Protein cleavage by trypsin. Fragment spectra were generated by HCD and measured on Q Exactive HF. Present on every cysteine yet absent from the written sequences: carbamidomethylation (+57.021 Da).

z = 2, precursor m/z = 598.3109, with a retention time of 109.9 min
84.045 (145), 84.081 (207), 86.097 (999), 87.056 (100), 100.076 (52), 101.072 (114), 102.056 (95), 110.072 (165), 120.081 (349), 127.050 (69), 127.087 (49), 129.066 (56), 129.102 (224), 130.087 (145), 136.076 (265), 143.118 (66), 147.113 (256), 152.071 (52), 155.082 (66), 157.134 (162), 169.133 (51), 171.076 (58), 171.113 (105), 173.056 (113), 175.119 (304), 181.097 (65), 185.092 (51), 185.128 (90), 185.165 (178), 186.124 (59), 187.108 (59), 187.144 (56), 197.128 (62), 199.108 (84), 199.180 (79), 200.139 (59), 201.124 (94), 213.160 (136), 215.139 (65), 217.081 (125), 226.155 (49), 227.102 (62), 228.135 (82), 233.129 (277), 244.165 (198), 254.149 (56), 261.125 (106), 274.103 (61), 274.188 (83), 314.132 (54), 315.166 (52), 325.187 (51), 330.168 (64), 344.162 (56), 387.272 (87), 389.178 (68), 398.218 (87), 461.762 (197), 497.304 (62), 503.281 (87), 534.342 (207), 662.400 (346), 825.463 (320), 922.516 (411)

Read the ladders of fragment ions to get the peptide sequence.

A neutral mass of 1194.607 Da follows from the precursor at m/z 598.3109 with charge 2+.

Beginning at water plus a proton (19.018), read the y ions from the C-terminus:
y1 175.119: +156.101 = R
y2 274.188: +99.069 = V
y3 387.272: +113.084 = L/I
y4 534.342: +147.070 = F
y5 662.400: +128.058 = Q
y6 825.463: +163.063 = Y
y7 922.516: +97.053 = P
The whole peptide (MH+) lies 273.10 above the last y ion, matching maybe C(+57.02) + L/I, or S + W; order not shown

b series, N-terminal residue first, counted from a proton (1.007):
b2 173.056: +172.049 = maybe D + G; order not shown
b3 274.103: +101.047 = T

The steps fix [172.049]TPYQFLVR, where a mass stands for residues that they leave open. Read L as L or I.

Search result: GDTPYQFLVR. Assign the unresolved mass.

GD accounts for the 172.049 gap (calc. 172.048).
Peptide mass: 1194.603 Da (calculated).

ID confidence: very high
Peaks accounted for: {"immonium Q-NH3": 84.045, "immonium L/I": 86.097, "immonium Q": 101.072, "immonium F": 120.081, "immonium Y": 136.076, "internal TP-CO": 171.113, "b2": 173.056, "y1": 175.119, "internal TP-H2O": 181.097, "internal LV-CO": 185.165, "internal TP": 199.108, "internal LV": 213.160, "internal DT": 217.081, "internal PY-CO": 233.129, "internal PY": 261.125, "b3": 274.103, "y2": 274.188, "internal DTP": 314.132, "y3": 387.272, "y7++": 461.762, "y8-H2O++": 503.281, "y4": 534.342, "y5": 662.400, "y6": 825.463, "y7": 922.516}